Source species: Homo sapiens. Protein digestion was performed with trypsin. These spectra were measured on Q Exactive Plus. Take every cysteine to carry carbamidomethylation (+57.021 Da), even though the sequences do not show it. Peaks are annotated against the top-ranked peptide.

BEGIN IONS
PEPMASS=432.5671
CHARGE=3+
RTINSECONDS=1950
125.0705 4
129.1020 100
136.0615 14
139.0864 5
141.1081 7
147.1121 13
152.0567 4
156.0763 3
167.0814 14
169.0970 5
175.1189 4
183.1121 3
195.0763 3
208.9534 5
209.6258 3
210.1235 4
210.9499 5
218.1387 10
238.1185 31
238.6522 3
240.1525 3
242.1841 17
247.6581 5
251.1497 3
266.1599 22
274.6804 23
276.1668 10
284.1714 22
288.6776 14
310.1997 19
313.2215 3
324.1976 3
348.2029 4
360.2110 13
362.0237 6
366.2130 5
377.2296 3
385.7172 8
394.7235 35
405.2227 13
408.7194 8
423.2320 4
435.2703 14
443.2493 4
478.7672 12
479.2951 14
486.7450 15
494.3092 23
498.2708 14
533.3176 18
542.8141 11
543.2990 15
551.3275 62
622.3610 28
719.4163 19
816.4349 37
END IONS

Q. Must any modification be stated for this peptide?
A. Yes, this peptide carries phosphorylation on S5.

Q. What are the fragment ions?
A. 147.1121 = y1, 284.1714 = y2, 494.3092 = y4, 247.6581 = y4^2, 551.3275 = y5, 276.1668 = y5^2, 622.3610 = y6, 719.4163 = y7, 360.2110 = y7^2, 242.1841 = b2, 313.2215 = b3, 129.1020 = y1-H2O, 266.1599 = y2-H2O, 394.7235 = y8-H3PO4^2, 443.2493 = y9-H3PO4^2, 478.7672 = y10-H3PO4^2, 542.8141 = y11-H3PO4^2, 479.2951 = b5-H3PO4, 240.1525 = b5-H3PO4^2, 288.6776 = b6-H3PO4^2, 324.1976 = b7-H3PO4^2, 169.0970 = int(AP), 251.1497 = int(LH), 348.2029 = int(PLH), 405.2227 = int(GPLH)

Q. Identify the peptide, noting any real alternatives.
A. {"LKAPS[Phospho]PAGPLHK": "firm, 99%"}

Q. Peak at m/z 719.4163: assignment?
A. The ion at m/z 719.4163 is y7, corresponding to the last 7 residues (PAGPLHK), charge 1+.

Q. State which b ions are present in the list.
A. b2 and b3.

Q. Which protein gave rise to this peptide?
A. CCAAT/enhancer-binding protein epsilon (CEBPE, Q15744), residues 184 to 195.